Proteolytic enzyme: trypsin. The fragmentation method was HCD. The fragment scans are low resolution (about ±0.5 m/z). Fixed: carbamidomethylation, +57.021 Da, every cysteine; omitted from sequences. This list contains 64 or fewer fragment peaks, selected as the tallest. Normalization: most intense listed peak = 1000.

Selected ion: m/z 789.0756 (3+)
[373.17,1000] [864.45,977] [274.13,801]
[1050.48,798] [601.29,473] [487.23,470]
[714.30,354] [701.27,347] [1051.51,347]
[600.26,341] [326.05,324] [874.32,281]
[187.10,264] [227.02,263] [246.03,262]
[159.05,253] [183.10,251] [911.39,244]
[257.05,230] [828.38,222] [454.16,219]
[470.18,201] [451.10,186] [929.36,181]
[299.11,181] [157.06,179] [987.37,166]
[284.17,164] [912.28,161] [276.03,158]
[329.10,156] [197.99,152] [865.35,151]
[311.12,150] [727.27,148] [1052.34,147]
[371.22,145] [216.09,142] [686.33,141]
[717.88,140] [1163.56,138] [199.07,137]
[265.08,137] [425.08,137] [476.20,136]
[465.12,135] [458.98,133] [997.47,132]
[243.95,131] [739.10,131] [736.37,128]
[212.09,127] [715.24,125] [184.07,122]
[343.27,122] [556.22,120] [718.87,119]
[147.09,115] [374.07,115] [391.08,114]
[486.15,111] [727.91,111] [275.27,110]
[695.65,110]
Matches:
1) LCPLDQFLNTISVYTLNPEK (confidence 99%)
Modified residues: only the fixed ones
Molecular formula: C107H169N25O33S
Theoretical neutral mass: 2364.2035 Da
Error: +0.6 ppm
Bond coverage: 14 of 19
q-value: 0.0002
Peak labels:
y1	147.09
y2	276.03
y3	373.17
y3^2	187.10
y4	487.23
y5	600.26
y6	701.27
y7	864.45
y9	1050.48
y10	1163.56
b2	274.13
b3	371.22
b6	727.27
b7	874.32
b8	987.37
y4-NH3	470.18
a2	246.03
y3+i	374.07
y7+i	865.35
y9+i	1051.51